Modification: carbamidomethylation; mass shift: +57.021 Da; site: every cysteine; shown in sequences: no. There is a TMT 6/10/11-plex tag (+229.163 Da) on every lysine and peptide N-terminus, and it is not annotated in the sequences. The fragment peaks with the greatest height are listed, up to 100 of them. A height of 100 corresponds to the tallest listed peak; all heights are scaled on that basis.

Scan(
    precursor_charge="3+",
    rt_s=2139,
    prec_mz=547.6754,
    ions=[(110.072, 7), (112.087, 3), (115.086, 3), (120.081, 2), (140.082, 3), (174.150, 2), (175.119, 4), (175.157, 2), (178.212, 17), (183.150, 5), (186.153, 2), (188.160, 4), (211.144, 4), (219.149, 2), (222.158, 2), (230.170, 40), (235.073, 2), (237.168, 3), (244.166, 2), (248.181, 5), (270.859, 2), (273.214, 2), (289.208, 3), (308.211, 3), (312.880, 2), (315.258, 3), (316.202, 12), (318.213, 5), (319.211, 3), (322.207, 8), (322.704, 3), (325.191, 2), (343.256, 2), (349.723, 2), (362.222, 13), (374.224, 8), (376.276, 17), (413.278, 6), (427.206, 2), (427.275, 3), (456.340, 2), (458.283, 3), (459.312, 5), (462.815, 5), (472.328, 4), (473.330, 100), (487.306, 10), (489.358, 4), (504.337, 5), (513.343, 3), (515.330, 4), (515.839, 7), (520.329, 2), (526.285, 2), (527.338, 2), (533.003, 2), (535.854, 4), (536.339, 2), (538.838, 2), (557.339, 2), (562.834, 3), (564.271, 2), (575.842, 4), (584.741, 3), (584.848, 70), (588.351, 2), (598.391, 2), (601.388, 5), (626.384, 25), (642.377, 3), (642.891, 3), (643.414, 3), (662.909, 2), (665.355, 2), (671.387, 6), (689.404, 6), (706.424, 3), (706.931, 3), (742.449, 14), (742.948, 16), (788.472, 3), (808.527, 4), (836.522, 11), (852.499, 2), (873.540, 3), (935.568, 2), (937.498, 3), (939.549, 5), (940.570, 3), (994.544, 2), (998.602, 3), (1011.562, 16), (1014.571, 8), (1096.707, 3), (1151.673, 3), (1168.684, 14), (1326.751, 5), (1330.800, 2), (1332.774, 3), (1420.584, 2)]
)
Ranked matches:
1) SGIRPLVTDPK | 0.99
Modifications: only the fixed ones
Theoretical neutral mass: 1640.0027 Da
Matched intensity: 58%
Protein: Glycerol-3-phosphate dehydrogenase, mitochondrial (Gpd2, Q64521)
Location: 399-409
Organism: Mus musculus
Order not fixed by the main ion series: P5-L6
Fragment ions: immonium R-NH3 at 112.087 | int. PL-CO at 183.150 | int. PL at 211.144 | whole tag at 230.170 | y2++ at 237.168 | a1+ at 289.208 | b4++ at 322.207 | b5-NH3++ at 362.222 | b2+ at 374.224 | y1+ at 376.276 | b6++ at 427.275 | a3+ at 459.312 | y2+ at 473.330 | b3+ at 487.306 | int. PLVTD at 526.285 | b8++ at 527.338 | b9-H2O++ at 575.842 | b9++ at 584.848 | y3+ at 588.351 | b4-NH3+ at 626.384 | b4+ at 643.414 | y10++ at 662.909 | y4-H2O+ at 671.387 | y4+ at 689.404 | y5+ at 788.472 | b6-NH3+ at 836.522 | y7+ at 998.602 | b9-NH3+ at 1151.673 | b9+ at 1168.684

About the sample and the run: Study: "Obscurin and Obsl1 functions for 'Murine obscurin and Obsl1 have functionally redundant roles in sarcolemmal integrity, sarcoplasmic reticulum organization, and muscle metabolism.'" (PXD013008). Species sampled: Mus musculus. The sample: run type: fraction series; material: soleus muscle. The sample was digested using trypsin. For these measurements the instrument was LTQ Orbitrap Elite and fragmentation was done by HCD.